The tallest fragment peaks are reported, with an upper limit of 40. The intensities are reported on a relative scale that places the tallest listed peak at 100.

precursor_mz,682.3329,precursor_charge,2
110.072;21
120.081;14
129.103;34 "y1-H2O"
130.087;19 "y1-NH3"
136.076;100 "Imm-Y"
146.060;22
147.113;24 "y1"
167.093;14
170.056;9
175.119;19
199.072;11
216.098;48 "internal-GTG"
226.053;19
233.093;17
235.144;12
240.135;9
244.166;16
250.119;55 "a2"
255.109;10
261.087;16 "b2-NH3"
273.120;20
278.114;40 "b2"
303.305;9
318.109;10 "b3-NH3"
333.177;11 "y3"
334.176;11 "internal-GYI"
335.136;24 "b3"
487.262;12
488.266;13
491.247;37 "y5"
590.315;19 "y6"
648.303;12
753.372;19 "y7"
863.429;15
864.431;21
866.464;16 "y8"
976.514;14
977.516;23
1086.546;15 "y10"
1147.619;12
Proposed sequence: NYGYIYVGTGEK - 99%
PTMs: none
Chemical formula: C63H90N14O20
Intensity explained: 59%
Backbone bonds with an ion: 8 of 11
Protein match: Radial spoke head protein 9 homolog (Rsph9, Q9D9V4)
Measured neutral mass: 1362.651 Da
Order not shown by the fragments: N1-Y2, G8-T9, G10-E11

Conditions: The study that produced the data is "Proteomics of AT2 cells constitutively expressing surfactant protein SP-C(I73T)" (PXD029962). Taxonomy: Mus musculus. Sample conditions: strain: C57BL/6J; material: isolated lung alveolar type 2 cells; genotype: Sftpc I73T knock-in (I73T/CreERT). Digested with trypsin. The instrument in this experiment was Q Exactive HF; ions were fragmented by HCD.